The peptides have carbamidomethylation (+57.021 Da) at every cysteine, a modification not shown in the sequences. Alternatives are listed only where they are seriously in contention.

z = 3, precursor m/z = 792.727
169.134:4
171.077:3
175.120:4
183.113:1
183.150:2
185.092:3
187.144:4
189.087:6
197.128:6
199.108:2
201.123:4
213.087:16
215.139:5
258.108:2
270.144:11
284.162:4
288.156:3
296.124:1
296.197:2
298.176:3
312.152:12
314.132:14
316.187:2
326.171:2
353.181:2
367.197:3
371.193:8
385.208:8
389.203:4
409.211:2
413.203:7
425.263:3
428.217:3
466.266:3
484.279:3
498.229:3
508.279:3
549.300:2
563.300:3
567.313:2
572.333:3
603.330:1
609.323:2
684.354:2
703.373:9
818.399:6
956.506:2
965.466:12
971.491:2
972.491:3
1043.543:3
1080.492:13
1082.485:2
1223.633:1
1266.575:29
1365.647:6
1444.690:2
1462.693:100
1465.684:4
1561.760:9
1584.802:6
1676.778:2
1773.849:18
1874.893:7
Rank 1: TSVTLTPDVPVWDFDMFLHR
How sure: very strong, 99%
Theoretical neutral mass: 2375.1620 Da | Backbone bonds with an ion: 17 of 19 | Protein match: alpha-galactosidase (SMACR_08771, A0A8S8ZFF5) | Residues: 117-136 | Measured neutral mass: 2375.159 Da | Residues the ladder does not order: T1-S2, L18-H19
Fragment assignments:
  175.120 y1+
  425.263 y3+
  572.333 y4+
  703.373 y5+
  818.399 y6+
  965.466 y7+
  1080.492 y8+
  1266.575 y9+
  1365.647 y10+
  1462.693 y11+
  1561.760 y12+
  1676.778 y13+
  1773.849 y14+
  1874.893 y15+
  189.087 b2+
  288.156 b3+
  389.203 b4+
  603.330 b6+
  1444.690 y11-H2O+
  171.077 b2-H2O+
  270.144 b3-H2O+
  371.193 b4-H2O+
  484.279 b5-H2O+
  169.134 internal VP-CO
  183.113 internal VT-H2O
  185.092 internal PD-CO
  187.144 internal TL-CO
  197.128 internal VP
  199.108 internal TP
  201.123 internal VT
  213.087 internal PD
  215.139 internal TL
  296.197 internal VPV
  298.176 internal TLT-H2O
  316.187 internal TLT
  409.211 internal PDVP
  413.203 internal TPDV
  508.279 internal PDVPV

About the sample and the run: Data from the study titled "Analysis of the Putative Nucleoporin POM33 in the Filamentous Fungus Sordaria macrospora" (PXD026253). Organism(s): Sordaria macrospora. Experimental condition: material: mycelium; medium: biomalt maize medium (BMM), liquid; time: 3 days growth; extract: anti-TagRFP-T pulldown, in-gel tryptic digest. The protease used was trypsin. Source instrument: Q Exactive HF. These are deconvoluted peaks, so an ion of higher charge, the precursor included, can appear at its 1+ m/z.